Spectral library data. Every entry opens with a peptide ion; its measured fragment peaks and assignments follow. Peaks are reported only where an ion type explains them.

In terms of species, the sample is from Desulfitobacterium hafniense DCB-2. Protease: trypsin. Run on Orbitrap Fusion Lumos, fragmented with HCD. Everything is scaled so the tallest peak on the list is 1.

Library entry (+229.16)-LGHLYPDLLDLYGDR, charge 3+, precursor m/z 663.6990
110.072,0.15 [H immonium] 136.077,0.35 [Y immonium] 158.094,0.04 [y1-NH3] 175.120,0.25 [y1] 185.093,0.10 [int. PD-CO] 201.125,0.06 [int. DL-CO] 213.089,0.36 [int. PD] 229.120,0.05 [int. DL] 230.172,0.16 [tag ion] 269.173,0.30 [b3(2+)]
273.121,0.02 [y2-NH3] 315.262,0.06 [a1] 325.716,0.12 [b4(2+)] 326.173,0.18 [int. PDL] 330.143,0.05 [y3-NH3] 342.205,0.06 [int. DLL] 343.257,0.09 [b1] 347.169,0.05 [y3] 376.153,0.02 [int. YPD] 400.279,0.34 [b2]
407.248,0.04 [b5(2+)] 493.207,0.05 [y4-NH3] 509.344,0.29 [a3] 510.234,0.10 [y4] 513.289,0.03 [b7(2+)] 537.339,1.00 [b3] 554.286,0.06 [int. PDLLD] 622.428,0.09 [a4] 623.319,0.31 [y5] 650.424,0.26 [b4]
721.321,0.02 [y6-NH3] 738.346,0.24 [y6] 785.493,0.07 [a5] 813.488,0.11 [b5] 851.431,0.14 [y7] 964.515,0.20 [y8] 1079.542,0.16 [y9] 1176.596,0.34 [y10]
ID confidence: 99%

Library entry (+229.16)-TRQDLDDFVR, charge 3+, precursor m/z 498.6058
112.088,0.06 [R-NH3 immonium] 120.082,0.28 [F immonium] 158.094,0.13 [y1-NH3] 175.121,0.57 [y1] 230.172,0.42 [tag ion] 235.110,0.05 [int. DF-CO] 244.166,0.10 [b2(2+)] 257.163,0.10 [y2-NH3] 263.105,0.05 [int. DF] 274.190,0.08 [y2]
344.148,0.05 [int. DLD] 365.709,0.53 [b4(2+)] 378.133,0.05 [int. DDF] 421.259,0.50 [y3] 470.297,0.19 [b2-NH3] 479.766,0.29 [b6(2+)] 487.323,0.10 [b2] 536.287,0.36 [y4] 537.280,1.00 [b7(2+)] 598.356,0.08 [b3-NH3]
610.814,0.10 [b8(2+)] 611.316,0.11 [b8(2+) iso1] 651.315,0.30 [y5] 713.384,0.30 [b4-NH3] 764.399,0.24 [y6] 879.427,0.09 [y7] 1007.485,0.05 [y8] 1073.550,0.13 [b7]
ID confidence: 99%

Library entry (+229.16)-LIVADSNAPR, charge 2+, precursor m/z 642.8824
112.088,0.02 [R-NH3 immonium] 158.094,0.09 [y1-NH3] 175.120,0.13 [y1] 185.166,0.03 [int. IV-CO] 187.073,0.03 [int. AD] 202.084,0.05 [int. SN] 213.162,0.03 [int. IV] 230.172,0.74 [tag ion] 255.147,0.58 [y2-NH3] 272.174,0.22 [y2]
273.122,0.03 [int. SNA] 286.142,0.03 [int. VAD] 315.263,0.29 [a1] 317.112,0.02 [int. DSN] 326.185,0.10 [y3-NH3] 343.212,0.09 [y3] 343.258,0.57 [b1] 388.150,0.04 [int. ADSN] 428.348,0.08 [a2] 440.229,0.05 [y4-NH3]
456.343,0.45 [b2] 457.256,0.05 [y4] 526.279,0.04 [y5-H2O] 527.262,0.03 [y5-NH3] 527.417,0.04 [a3] 544.289,1.00 [y5] 555.413,0.33 [b3] 626.451,0.17 [b4] 633.879,0.03 [parent-H2O(2+)] 659.317,0.07 [y6]
730.355,0.17 [y7] 741.479,0.52 [b5] 800.516,0.02 [a6] 810.501,0.07 [b6-H2O] 828.511,0.18 [b6] 829.424,0.29 [y8] 914.561,0.06 [a7] 924.545,0.04 [b7-H2O] 942.509,0.32 [y9] 942.562,0.12 [b7]
985.598,0.03 [a8] 1013.593,0.11 [b8]
ID confidence: 99%

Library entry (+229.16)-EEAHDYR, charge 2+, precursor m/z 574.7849
110.072,0.12 [H immonium] 112.088,0.16 [R-NH3 immonium] 136.077,0.13 [Y immonium] 175.120,0.26 [y1] 230.172,0.11 [tag ion] 321.158,0.10 [y2-NH3] 338.185,1.00 [y2] 406.197,0.13 [b5(2+)] 460.264,0.06 [a2] 488.257,0.14 [b2]
559.297,0.21 [b3] 696.356,0.12 [b4] 811.386,0.33 [b5]
ID confidence: 90%

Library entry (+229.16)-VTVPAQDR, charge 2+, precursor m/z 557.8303
101.072,0.07 [Q immonium] 112.088,0.07 [R-NH3 immonium] 141.103,0.06 [int. PA-CO] 158.094,0.16 [y1-NH3] 169.098,0.10 [int. PA] 175.120,1.00 [y1] 230.172,0.74 [tag ion] 244.095,0.04 [int. QD] 273.122,0.13 [y2-NH3] 290.148,0.06 [y2]
297.158,0.19 [int. PAQ] 301.246,0.30 [a1] 329.242,0.33 [b1] 401.181,0.08 [y3-NH3] 402.295,0.05 [a2] 412.186,0.25 [int. PAQD] 412.280,0.09 [b2-H2O] 418.208,0.03 [y3] 430.291,0.67 [b2] 472.219,0.03 [y4-NH3]
489.246,0.04 [y4] 501.364,0.21 [a3] 511.349,0.15 [b3-H2O] 529.360,0.92 [b3] 548.824,0.04 [parent-H2O(2+)] 569.272,0.45 [y5-NH3] 586.299,0.50 [y5] 626.413,0.05 [b4] 668.342,0.03 [y6-NH3] 669.456,0.08 [a5]
685.368,0.17 [y6] 697.451,0.26 [b5] 786.416,0.66 [y7] 825.510,0.07 [b6] 940.536,0.17 [b7]
ID confidence: 99%

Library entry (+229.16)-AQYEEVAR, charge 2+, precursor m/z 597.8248
102.056,0.14 [E immonium] 112.088,0.04 [R-NH3 immonium] 136.077,0.18 [Y immonium] 158.094,0.20 [y1-NH3] 175.120,0.72 [y1] 229.131,0.16 [y2-NH3] 230.172,0.64 [tag ion] 241.084,0.06 [int. EE-H2O] 246.158,0.09 [y2] 259.095,0.09 [int. EE]
273.215,0.19 [a1] 275.105,0.04 [int. YE-H2O] 293.115,0.10 [int. YE] 301.210,0.32 [b1] 328.201,0.06 [y3-NH3] 345.227,0.31 [y3] 401.274,0.08 [a2] 404.148,0.04 [int. YEE-H2O] 422.159,0.08 [int. YEE] 429.269,0.49 [b2]
474.271,0.20 [y4] 564.339,0.11 [a3] 592.334,0.31 [b3] 603.314,0.05 [y5] 693.382,0.12 [a4] 721.377,0.50 [b4] 766.378,0.15 [y6] 822.425,0.26 [a5] 850.420,1.00 [b5] 876.426,0.06 [y7-H2O]
877.414,0.06 [y7-NH3] 894.437,0.18 [y7] 921.495,0.07 [a6] 949.489,0.26 [b6] 1020.527,0.05 [b7]
ID confidence: 99%